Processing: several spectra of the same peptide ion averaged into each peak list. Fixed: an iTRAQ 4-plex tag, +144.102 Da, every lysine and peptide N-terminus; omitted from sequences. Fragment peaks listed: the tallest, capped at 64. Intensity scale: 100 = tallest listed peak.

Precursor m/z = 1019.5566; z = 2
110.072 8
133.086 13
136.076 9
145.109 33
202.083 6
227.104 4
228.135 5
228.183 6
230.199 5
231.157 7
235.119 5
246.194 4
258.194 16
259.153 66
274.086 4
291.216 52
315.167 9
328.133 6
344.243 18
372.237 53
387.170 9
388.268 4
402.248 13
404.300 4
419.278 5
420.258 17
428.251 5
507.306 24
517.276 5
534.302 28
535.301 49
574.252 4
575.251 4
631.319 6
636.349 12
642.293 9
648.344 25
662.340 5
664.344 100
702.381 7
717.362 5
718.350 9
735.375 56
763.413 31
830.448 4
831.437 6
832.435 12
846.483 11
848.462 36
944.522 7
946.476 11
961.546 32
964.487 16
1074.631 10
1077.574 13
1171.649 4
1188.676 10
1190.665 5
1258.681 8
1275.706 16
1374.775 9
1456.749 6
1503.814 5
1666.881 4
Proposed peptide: NIYEVSNILLSNNEK
Confidence: almost certain, 99%
Cleavages seen: 14 of 14
Order not shown by the fragments: none
Assignments: 136.076 -> immonium Y, 145.109 -> whole tag, 202.083 -> int(SN), 228.135 -> int(NI), 231.157 -> a1, 259.153 -> b1, 291.216 -> y1, 315.167 -> int(SNI), 344.243 -> a2, 372.237 -> b2, 402.248 -> y2-H2O, 420.258 -> y2, 428.251 -> int(SNIL), 507.306 -> a3, 534.302 -> y3, 535.301 -> b3, 631.319 -> y4-NH3, 636.349 -> a4, 648.344 -> y4, 664.344 -> b4, 717.362 -> y5-H2O, 718.350 -> y5-NH3, 735.375 -> y5, 763.413 -> b5, 830.448 -> y6-H2O, 831.437 -> y6-NH3, 832.435 -> b6-H2O, 848.462 -> y6, 944.522 -> y7-NH3, 946.476 -> b7-H2O, 961.546 -> y7, 964.487 -> b7, 1074.631 -> y8, 1077.574 -> b8, 1171.649 -> y9-NH3, 1188.676 -> y9, 1190.665 -> b9, 1258.681 -> y10-NH3, 1275.706 -> y10, 1374.775 -> y11, 1503.814 -> y12, 1666.881 -> y13

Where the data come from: Organism of origin: Plasmodium falciparum. Spectra were acquired by HCD fragmentation.